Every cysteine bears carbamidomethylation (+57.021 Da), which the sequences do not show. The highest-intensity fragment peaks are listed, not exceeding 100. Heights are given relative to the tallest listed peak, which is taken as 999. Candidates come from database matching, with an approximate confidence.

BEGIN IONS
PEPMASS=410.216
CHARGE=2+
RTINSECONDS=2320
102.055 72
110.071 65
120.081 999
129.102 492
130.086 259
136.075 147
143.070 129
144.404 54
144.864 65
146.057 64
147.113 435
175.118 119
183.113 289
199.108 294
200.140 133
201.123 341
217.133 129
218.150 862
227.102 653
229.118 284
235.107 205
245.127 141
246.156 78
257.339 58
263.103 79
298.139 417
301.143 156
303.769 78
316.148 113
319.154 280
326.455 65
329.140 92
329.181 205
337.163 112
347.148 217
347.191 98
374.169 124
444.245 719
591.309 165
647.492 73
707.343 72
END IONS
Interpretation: LDFPEAK (probable); alternatively VEPFEAK (unlikely)
More than one peptide fits the precursor and some of the fragments.
Modified residues: none | Bonds covered: 5 of 6 | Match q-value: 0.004 | Source protein: Lactoylglutathione lyase (Glo1, A1Z6X6) | Species: Drosophila melanogaster | Measured neutral mass: 818.417 Da | Residues whose order the peaks leave open: L1-D2
Fragment matches, assuming the first: immonium F (120.081), y_2 (218.150), y_4 (444.245), internal-PE (227.102), y_1-H2O (129.102), y_1 (147.113), internal-PEA (298.139), a_2 (201.123), internal-PE-CO (199.108), b_2 (229.118), y_1-NH3 (130.086), internal-DF-CO (235.107), y_3-H2O (329.181), y_5 (591.309), internal-FP (245.127), y_2-H2O (200.140), internal-FP-CO (217.133), internal-FPE (374.169), y_3 (347.191), internal-DF (263.103), immonium E (102.055)

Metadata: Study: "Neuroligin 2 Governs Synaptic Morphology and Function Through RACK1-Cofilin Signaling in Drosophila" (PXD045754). Sample species: Drosophila melanogaster. The study asks how Drosophila Neuroligin 2 (DNlg2) controls F-actin assembly at the neuromuscular junction. Mass spectrometry was used to find DNlg2-interacting proteins. One experiment used GFP-Trap pull-down of EGFP-tagged DNlg2 against a GFP-only control. The other used GST pull-downs of the extracellular and intracellular DNlg2 fragments incubated with adult fly head lysate. For digestion, trypsin was used. The mass spectrometer used was Q Exactive, with HCD as the fragmentation method.